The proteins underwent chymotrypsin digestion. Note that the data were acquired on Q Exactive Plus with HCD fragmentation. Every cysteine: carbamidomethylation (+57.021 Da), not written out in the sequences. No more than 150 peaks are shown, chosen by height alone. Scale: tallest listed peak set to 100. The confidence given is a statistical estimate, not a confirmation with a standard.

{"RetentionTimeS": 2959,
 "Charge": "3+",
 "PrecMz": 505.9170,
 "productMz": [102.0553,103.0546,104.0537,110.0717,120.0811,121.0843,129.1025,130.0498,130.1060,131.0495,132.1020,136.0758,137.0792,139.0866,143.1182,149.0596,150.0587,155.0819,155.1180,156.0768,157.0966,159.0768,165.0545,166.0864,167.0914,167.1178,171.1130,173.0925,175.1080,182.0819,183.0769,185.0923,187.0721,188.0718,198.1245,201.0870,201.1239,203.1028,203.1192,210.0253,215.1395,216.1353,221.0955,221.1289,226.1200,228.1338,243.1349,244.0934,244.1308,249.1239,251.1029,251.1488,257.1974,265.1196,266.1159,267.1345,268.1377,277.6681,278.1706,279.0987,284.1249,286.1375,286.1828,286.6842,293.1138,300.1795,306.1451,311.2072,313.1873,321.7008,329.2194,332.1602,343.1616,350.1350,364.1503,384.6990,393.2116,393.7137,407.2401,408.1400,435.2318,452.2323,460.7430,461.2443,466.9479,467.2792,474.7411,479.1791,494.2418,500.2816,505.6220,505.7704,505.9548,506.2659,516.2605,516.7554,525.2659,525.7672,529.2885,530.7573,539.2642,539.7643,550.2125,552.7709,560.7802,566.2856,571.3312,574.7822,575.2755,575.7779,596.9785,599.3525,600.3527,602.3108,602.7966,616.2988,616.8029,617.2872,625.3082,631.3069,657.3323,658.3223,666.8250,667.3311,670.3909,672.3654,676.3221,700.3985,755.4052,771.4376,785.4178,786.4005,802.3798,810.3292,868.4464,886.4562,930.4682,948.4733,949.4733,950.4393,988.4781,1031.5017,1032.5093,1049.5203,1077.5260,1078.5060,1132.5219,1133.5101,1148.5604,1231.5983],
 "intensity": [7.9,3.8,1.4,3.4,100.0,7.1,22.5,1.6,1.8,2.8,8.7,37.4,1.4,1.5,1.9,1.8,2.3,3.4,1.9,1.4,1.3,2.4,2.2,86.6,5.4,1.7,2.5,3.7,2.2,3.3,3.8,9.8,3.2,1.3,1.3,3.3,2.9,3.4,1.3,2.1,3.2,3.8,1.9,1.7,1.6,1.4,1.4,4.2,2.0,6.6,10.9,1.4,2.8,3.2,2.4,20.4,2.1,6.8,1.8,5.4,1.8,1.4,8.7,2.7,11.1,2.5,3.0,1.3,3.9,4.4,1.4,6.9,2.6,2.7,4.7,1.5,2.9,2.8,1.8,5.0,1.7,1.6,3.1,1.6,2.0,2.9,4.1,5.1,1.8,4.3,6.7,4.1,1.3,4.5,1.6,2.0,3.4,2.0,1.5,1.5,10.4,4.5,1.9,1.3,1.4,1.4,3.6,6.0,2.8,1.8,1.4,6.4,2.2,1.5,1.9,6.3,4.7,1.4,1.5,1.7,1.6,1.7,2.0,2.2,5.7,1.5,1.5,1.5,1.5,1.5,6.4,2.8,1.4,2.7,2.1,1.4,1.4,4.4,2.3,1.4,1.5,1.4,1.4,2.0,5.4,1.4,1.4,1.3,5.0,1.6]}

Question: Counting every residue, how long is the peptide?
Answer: Residues: 13.

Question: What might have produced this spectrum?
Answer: {"KKNEVADYEATTF": "99%"}

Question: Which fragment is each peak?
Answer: 102.06 = E immonium | 120.08 = F immonium | 121.08 = F immonium iso1 | 129.10 = b2^2 | 136.08 = Y immonium | 137.08 = Y immonium iso1 | 143.12 = internal-VA-28 | 155.08 = internal-AT-18 | 159.08 = internal-AD-28 | 166.09 = y1 | 167.09 = y1 iso1 | 171.11 = internal-VA | 173.09 = internal-AT | 175.11 = internal-TT-28 | 183.08 = internal-EA-18 | 185.09 = internal-TT-18 | 187.07 = internal-AD | 201.09 = internal-EA | 203.10 = internal-TT | 244.09 = internal-NE | 249.12 = y2-18 | 251.10 = internal-DY-28 | 257.20 = b2 | 265.12 = internal-YE-28 | 267.13 = y2 | 268.14 = y2 iso1 | 279.10 = internal-DY | 286.14 = internal-VAD | 293.11 = internal-YE | 300.18 = b5^2 | 343.16 = internal-NEV | 350.14 = internal-ADY | 364.15 = internal-YEA | 384.70 = b7-17^2 | 393.21 = b7^2 | 393.71 = b7^2 iso1 | 408.14 = internal-DYE | 474.74 = b8^2 | 479.18 = internal-ADYE | 500.28 = b4 | 539.26 = b9^2 | 539.76 = b9^2 iso1 | 574.78 = b10^2 | 599.35 = b5 | 600.35 = b5 iso1 | 616.30 = b11-18^2 | 616.80 = b11-18^2 iso1 | 625.31 = b11^2 | 666.83 = b12-18^2 | 667.33 = b12-18^2 iso1 | 670.39 = b6 | 785.42 = b7 | 930.47 = b8-18 | 948.47 = b8 | 949.47 = b8 iso1 | 1049.52 = a9 | 1077.53 = b9 | 1148.56 = b10 | 1231.60 = b11-18

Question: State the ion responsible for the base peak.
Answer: You are looking at F immonium at m/z 120.0811, which corresponds to the immonium ion of phenylalanine.

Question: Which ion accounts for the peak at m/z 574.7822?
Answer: It is b10^2 at m/z 574.7822: the first 10 residues (KKNEVADYEA), charge 2+.